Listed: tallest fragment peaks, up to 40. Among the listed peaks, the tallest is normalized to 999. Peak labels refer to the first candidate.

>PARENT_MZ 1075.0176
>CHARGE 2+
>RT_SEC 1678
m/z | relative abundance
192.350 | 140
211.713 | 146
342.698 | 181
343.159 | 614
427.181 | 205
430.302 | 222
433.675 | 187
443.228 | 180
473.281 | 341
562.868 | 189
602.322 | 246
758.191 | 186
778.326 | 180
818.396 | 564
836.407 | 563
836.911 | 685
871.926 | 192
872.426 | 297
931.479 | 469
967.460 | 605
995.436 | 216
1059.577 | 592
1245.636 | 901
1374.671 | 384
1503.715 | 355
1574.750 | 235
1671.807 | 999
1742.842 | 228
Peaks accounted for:
473.281 → y4
602.322 → y5
818.396 → y7
931.479 → y8
1059.577 → y9
1245.636 → y11
1374.671 → y12
1503.715 → y13
1574.750 → y14
1671.807 → y15
836.407 → y15 2+
1742.842 → y16
871.926 → y16 2+
427.181 → internal PAEE
836.911 → y15 2+ isotope
872.426 → y16 2+ isotope
Peptide call: YKDAPAEEGEKLSEEALNR
Assignment confidence: 0.98
Molecular formula: C91H145N25O35
Calculated mass: 2148.0335 Da
Cleavages seen: 11 of 18
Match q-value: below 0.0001
Species: Flavobacterium johnsoniae
Observed mass: 2148.021 Da
Order taken from the database: Y1-D3, G9-E10, S13-E14, A16-R19

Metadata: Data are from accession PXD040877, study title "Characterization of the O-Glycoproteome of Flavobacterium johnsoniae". In terms of species, the sample is from Flavobacterium johnsoniae UW101. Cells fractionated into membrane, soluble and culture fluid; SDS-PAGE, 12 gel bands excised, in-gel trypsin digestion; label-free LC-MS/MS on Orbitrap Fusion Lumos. Proteins were subjected to digestion with trypsin. Instrument used: Orbitrap Fusion Lumos.